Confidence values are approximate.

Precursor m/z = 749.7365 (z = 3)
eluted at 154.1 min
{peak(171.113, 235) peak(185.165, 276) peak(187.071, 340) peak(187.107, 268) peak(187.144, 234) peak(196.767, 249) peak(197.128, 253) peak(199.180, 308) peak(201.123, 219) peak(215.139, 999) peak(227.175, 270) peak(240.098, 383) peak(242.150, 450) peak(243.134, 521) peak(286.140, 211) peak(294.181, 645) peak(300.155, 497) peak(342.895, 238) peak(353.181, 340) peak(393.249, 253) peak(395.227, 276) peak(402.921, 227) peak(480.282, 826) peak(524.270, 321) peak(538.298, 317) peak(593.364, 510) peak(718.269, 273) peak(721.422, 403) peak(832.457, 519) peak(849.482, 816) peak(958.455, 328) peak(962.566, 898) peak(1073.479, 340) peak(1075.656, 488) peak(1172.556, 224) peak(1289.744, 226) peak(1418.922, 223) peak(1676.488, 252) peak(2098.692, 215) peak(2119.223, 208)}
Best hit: ELLGEMDGIDVLLQQLSVFK, very high, 99%
Modified residues: none
Share of listed intensity explained: 77%
Measured neutral mass: 2246.188 Da
Stretches of unproven order: E1-L2, L3-I9, F19-K20
Ion assignments: LG internal = 171.11 | GE internal = 187.07 | SV internal = 187.11 | y3++ = 197.13 | LL-CO internal = 199.18 | LS internal = 201.12 | a2 = 215.14 | LL internal = 227.18 | LQ internal = 242.15 | b2 = 243.13 | DGI internal = 286.14 | y2 = 294.18 | LGE internal = 300.16 | y3 = 393.25 | b4-H2O = 395.23 | y4 = 480.28 | b5-H2O = 524.27 | y5 = 593.36 | y6 = 721.42 | y7-NH3 = 832.46 | y7 = 849.48 | b9 = 958.46 | y8 = 962.57 | b10 = 1073.48 | y9 = 1075.66 | b11 = 1172.56 | y11 = 1289.74

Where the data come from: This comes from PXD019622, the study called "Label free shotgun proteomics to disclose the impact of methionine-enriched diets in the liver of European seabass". Sample origin: Dicentrarchus labrax. Sample details: material: liver; time: 85 days of feeding. Enzyme used for proteolysis: trypsin. The mass spectrometer was Q Exactive.